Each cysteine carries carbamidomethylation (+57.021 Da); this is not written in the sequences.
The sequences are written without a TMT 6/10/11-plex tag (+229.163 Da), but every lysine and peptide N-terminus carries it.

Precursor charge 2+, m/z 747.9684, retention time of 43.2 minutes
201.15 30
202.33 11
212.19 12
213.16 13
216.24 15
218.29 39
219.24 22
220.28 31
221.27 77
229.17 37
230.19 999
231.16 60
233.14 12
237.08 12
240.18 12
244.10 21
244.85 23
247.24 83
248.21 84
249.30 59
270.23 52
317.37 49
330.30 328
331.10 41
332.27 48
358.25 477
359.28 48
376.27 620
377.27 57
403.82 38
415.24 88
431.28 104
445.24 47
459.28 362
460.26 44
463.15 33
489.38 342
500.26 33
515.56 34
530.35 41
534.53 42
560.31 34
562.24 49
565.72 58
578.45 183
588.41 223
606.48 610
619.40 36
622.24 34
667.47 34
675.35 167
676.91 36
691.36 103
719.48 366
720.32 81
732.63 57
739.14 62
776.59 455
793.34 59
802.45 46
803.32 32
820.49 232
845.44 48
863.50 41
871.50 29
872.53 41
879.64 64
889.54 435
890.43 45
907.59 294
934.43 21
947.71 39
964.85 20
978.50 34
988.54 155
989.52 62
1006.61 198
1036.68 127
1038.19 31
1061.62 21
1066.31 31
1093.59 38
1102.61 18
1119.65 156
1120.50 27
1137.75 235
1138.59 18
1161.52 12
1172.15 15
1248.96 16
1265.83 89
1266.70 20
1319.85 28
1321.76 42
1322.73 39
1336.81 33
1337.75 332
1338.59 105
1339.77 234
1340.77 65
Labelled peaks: 376.27 y1; 489.38 y2; 588.41 y3; 675.35 y4; 776.59 y5; 889.54 y6; 1036.68 y7; 1137.75 y8; 358.25 b1; 459.28 b2; 606.48 b3; 719.48 b4; 820.49 b5; 907.59 b6; 1006.61 b7; 1119.65 b8; 871.50 y6-H2O; 872.53 y6-NH3; 802.45 b5-H2O; 988.54 b7-H2O; 1102.61 b8-NH3; 330.30 a1; 431.28 a2; 578.45 a3; 691.36 a4; 377.27 y1 isotope; 460.26 b2 isotope; 720.32 b4 isotope; 1120.50 b8 isotope; 1138.59 y8 isotope
Best candidate: QTFITSVIK (confident, 99%)
Chemical formula: C64[13C]8H121N13[15N]2O18; Theoretical neutral mass: 1493.9223 Da; Share of listed intensity explained: 61%; Backbone bonds with an ion: 8 of 8; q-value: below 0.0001; Residues the ladder does not order: none

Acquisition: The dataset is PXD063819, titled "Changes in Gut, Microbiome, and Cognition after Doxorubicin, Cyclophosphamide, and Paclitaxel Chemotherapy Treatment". Sample species: Mus musculus. The proteins had been digested by trypsin. Spectra from Orbitrap Eclipse. MS2 resolution: low (0.5 m/z tolerance).